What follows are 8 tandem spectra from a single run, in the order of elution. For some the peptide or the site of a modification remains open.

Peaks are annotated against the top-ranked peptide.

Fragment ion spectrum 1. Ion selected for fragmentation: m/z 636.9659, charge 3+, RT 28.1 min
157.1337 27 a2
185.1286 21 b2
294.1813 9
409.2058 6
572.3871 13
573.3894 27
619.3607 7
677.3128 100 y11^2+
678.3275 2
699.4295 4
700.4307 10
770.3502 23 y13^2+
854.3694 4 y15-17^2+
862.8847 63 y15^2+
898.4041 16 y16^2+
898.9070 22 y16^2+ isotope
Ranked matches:
1) IAGQGEPGPHHEHHYSR (90%)

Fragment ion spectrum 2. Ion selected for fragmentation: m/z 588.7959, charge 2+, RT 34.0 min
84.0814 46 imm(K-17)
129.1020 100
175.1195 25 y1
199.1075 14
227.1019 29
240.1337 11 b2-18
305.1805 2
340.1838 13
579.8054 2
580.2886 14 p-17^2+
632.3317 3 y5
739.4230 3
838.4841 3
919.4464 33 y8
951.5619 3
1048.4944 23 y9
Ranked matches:
1) KESAEQLSER (90%)

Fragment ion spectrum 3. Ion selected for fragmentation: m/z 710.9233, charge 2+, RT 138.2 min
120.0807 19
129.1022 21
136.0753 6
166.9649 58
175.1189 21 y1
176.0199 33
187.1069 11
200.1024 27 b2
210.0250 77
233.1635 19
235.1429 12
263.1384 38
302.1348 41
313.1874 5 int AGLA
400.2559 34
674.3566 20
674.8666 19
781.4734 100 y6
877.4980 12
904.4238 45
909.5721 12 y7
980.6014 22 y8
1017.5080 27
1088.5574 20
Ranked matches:
1) AQAGLAKPPLWIR (90%)

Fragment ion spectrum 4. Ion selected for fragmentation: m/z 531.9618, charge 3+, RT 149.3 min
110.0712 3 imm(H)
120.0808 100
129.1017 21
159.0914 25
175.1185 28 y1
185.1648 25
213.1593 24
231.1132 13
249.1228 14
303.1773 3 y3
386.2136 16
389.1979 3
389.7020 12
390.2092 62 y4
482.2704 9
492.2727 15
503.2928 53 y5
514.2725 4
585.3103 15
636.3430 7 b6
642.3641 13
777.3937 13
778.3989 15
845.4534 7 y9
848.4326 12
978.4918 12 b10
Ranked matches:
1) LNHASLLDGGLLSGAR (90%)

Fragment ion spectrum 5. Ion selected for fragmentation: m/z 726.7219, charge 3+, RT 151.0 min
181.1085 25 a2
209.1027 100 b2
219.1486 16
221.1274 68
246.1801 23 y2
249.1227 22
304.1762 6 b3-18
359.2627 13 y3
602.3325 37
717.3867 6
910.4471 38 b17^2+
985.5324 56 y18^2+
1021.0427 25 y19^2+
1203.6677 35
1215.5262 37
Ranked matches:
1) HALEYPARPLDAELGADLVK (60%)

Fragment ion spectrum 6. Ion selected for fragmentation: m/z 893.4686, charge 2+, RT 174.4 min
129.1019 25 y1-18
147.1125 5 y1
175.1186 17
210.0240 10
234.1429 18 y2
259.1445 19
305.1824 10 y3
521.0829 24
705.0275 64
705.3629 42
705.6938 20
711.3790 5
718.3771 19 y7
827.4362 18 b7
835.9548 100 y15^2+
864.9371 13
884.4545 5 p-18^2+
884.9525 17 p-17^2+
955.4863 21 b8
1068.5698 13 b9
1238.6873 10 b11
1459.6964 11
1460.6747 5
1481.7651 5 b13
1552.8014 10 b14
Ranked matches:
1) DIREEAIQLGLNEASK (99%)

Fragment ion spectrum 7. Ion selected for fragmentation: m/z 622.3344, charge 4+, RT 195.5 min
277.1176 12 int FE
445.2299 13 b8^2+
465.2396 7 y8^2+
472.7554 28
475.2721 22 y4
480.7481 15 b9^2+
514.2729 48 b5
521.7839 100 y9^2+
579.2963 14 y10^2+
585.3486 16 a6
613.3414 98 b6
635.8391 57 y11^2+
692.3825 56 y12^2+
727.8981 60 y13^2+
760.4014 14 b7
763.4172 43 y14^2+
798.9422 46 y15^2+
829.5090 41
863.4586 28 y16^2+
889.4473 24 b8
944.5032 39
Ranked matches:
1) RTGAQVFEAAAIIDLPELDGSRR as its M+1 isotope (90%)

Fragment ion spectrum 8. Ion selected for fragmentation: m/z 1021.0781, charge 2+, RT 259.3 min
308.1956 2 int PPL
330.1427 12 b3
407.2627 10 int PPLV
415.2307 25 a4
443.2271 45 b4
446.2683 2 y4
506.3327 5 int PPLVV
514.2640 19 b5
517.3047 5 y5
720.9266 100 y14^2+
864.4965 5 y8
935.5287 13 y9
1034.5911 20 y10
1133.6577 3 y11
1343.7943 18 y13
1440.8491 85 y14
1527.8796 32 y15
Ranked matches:
1) (pyro)-QAFLASPPLVVAYAIAGTIR (99%)

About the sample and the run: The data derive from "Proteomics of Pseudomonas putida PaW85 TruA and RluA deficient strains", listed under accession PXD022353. The sample derives from Pseudomonas putida KT2440. Proteolysis was carried out with trypsin. Mass spectrometer: LTQ Orbitrap XL.